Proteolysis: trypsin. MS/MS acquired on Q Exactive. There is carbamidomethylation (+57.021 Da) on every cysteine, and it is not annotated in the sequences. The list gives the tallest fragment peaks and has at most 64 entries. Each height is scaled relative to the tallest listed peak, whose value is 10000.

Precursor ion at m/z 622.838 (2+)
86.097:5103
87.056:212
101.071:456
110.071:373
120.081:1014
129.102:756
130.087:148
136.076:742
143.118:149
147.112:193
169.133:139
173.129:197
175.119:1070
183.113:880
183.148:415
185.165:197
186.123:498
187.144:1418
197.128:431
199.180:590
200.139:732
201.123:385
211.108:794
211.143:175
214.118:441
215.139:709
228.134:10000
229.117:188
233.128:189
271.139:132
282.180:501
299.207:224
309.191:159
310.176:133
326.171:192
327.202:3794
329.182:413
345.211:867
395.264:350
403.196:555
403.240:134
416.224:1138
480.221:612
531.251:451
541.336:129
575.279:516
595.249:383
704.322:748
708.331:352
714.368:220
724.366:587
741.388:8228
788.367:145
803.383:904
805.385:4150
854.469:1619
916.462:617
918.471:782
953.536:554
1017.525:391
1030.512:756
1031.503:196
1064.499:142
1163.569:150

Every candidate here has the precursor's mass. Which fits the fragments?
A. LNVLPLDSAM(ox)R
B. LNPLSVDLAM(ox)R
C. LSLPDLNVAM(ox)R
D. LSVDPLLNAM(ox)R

Final answer: A, LNVLPLDSAM(ox)R.

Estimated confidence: 99%
Fragment annotation: 228.13 b2 | 741.39 y7-CH4SO | 86.10 Imm-L/I | 805.39 y7 | 327.20 b3 | 854.47 y8-CH4SO | 416.22 y4-CH4SO | 175.12 y1 | 211.11 b2-NH3 | 918.47 y8 | 200.14 a2 | 480.22 y4 | 403.20 y7(2+) | 953.54 y9-CH4SO | 186.12 internal NV-CO | 531.25 y5-CH4SO | 214.12 internal NV | 183.15 internal LP-CO | 201.12 internal LD-CO | 595.25 y5 | 708.33 y6 | 299.21 a3 | 87.06 Imm-N | 326.17 internal PLD | 229.12 internal LD | 211.14 internal LP | 309.19 b3-H2O | 310.18 b3-NH3